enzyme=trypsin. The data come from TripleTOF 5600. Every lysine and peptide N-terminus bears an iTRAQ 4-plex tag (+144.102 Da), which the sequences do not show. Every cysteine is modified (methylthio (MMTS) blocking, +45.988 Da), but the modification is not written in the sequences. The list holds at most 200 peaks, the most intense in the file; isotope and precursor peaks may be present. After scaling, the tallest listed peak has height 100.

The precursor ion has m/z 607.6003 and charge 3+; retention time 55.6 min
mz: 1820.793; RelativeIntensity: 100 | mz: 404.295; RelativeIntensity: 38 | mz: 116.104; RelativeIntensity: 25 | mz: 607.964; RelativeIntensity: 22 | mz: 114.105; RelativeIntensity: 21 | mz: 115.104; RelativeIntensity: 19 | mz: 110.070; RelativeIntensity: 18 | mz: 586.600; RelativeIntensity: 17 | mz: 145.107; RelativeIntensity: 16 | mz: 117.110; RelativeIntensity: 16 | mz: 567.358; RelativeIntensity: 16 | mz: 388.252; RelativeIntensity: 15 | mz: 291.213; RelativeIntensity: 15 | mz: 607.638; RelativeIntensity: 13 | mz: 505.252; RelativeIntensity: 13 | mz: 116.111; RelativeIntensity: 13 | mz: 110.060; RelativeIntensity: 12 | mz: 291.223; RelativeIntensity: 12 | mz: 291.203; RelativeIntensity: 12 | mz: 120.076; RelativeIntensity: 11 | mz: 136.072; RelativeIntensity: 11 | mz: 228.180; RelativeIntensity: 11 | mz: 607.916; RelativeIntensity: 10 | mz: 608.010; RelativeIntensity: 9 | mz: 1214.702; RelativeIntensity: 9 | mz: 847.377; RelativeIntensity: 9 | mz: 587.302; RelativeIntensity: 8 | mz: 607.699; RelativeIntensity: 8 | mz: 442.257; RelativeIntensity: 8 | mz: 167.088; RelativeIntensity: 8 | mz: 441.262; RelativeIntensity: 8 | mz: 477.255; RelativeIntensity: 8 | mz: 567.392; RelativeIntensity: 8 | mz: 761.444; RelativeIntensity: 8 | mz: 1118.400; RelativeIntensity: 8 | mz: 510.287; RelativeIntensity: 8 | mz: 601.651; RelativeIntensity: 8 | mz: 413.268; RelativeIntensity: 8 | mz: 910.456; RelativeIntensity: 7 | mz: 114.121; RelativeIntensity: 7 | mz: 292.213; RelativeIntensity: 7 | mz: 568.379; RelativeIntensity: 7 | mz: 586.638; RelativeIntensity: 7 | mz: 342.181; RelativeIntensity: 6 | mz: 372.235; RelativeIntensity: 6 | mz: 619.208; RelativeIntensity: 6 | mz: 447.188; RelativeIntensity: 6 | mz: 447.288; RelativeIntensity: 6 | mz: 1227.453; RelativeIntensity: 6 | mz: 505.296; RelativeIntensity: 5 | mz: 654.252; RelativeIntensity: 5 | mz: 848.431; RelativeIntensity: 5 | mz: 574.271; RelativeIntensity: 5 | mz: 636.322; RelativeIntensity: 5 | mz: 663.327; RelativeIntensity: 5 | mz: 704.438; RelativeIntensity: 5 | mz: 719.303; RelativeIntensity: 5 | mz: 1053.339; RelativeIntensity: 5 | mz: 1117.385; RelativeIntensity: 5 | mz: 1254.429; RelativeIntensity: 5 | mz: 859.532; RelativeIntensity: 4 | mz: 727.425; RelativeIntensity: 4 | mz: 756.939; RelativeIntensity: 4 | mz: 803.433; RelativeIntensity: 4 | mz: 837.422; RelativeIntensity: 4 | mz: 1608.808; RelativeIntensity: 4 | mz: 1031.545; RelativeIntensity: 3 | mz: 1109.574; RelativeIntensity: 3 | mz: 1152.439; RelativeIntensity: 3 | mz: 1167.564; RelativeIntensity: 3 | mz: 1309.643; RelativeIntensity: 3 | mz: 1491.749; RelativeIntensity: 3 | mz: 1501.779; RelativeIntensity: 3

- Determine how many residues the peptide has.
  It has 12 residues.

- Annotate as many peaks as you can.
  110.070 -> imm(H) | 114.105 -> reporter ion | 114.121 -> reporter ion | 115.104 -> reporter ion | 116.104 -> reporter ion | 116.111 -> reporter ion | 117.110 -> reporter ion | 145.107 -> intact tag | 291.213 -> y1 | 292.213 -> y1 isotope | 404.295 -> y2 | 477.255 -> a3 | 505.252 -> b3 | 567.358 -> y3 | 619.208 -> b9-NH3(2+) | 654.252 -> b4 | 761.444 -> y5 | 910.456 -> y6 | 1117.385 -> b8 | 1167.564 -> y8 | 1254.429 -> b9 | 1820.793 -> p

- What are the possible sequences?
    M(ox)NVCEQCGHYLK: 99%

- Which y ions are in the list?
  y1, y2, y3, y5, y6 and y8.

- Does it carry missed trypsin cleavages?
  None present.

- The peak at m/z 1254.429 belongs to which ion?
  Assignment for m/z 1254.429: b9, i.e. the first 9 residues (MNVCEQCGH), charge 1+.